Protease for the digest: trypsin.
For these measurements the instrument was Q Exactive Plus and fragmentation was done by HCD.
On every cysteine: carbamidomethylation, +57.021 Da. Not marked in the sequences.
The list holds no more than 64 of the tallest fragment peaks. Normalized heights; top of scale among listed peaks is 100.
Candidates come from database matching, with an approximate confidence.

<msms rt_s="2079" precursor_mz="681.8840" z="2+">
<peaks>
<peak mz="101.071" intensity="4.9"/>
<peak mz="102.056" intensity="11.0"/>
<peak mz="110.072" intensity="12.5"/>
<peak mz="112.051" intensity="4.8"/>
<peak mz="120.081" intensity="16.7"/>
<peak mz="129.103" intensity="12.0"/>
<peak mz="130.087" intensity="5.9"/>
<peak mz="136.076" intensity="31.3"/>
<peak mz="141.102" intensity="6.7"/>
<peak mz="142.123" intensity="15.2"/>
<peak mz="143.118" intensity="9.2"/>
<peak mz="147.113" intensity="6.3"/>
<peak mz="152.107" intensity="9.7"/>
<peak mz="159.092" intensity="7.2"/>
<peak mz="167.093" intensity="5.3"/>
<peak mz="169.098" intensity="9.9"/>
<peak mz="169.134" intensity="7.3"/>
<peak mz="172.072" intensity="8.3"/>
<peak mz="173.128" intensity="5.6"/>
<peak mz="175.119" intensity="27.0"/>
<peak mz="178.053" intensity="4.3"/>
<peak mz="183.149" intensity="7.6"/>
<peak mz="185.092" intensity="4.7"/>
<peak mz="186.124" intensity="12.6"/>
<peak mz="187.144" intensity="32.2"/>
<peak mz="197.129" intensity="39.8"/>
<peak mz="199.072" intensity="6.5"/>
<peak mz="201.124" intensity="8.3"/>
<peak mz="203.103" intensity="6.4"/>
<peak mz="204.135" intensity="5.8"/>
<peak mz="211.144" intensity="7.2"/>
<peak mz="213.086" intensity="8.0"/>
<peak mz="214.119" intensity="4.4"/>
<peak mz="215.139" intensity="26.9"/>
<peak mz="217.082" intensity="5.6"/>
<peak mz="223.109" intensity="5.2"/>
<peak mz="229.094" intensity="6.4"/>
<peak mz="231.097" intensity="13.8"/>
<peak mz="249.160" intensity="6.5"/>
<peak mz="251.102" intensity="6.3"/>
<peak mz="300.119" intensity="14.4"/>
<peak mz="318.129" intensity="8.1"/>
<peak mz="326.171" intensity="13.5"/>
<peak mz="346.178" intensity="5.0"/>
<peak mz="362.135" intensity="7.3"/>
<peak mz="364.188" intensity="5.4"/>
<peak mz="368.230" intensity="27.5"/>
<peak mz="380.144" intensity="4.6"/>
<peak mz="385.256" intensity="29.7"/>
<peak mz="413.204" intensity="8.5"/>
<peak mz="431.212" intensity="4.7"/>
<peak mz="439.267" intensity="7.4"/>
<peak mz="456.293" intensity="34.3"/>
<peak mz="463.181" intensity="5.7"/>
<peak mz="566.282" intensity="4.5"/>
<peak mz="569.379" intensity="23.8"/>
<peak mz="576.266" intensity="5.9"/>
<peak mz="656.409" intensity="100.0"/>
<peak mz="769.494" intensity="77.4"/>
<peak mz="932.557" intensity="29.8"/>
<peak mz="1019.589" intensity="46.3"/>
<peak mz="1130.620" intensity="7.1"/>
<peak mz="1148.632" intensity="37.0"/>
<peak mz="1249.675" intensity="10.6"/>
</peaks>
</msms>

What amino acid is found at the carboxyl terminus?
Arginine [R].

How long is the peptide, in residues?
12 residues.

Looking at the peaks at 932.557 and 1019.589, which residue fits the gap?
With a residue mass of 87.032, serine (S) matches the gap of 87.032.

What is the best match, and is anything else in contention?
LTESYISLAPLR
Estimated probability: 99%

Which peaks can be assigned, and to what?
656.409 [y6], 769.494 [y7], 1019.589 [y9], 197.129 [b2-H2O], 1148.632 [y10], 456.293 [y4], 187.144 [a2], 136.076 [immonium Y], 932.557 [y8], 385.256 [y3], 368.230 [y3-NH3], 175.119 [y1], 215.139 [b2], 569.379 [y5], 300.119 [internal TES-H2O], 231.097 [internal TE], 326.171 [b3-H2O], 102.056 [immonium E], 1249.675 [y11], 169.098 [internal AP], 413.204 [b4-H2O], 201.124 [internal IS], 318.129 [internal TES], 213.086 [internal TE-H2O], 183.149 [internal PL-CO], 439.267 [y4-NH3], 362.135 [internal ESY-H2O], 211.144 [internal PL], 1130.620 [y10-H2O], 141.102 [internal AP-CO], 199.072 [internal ES-H2O], 203.103 [internal TE-CO], 251.102 [internal SY], 576.266 [b5-H2O], 217.082 [internal ES], 173.128 [internal IS-CO], 364.188 [internal SYI], 223.109 [internal SY-CO], 346.178 [internal SYI-H2O], 431.212 [b4], 380.144 [internal ESY]

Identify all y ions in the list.
y1, y3, y4, y5, y6, y7, y8, y9, y10 and y11.

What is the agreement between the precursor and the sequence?
Referenced to the computed m/z of 681.8850, the error is -1.5 ppm.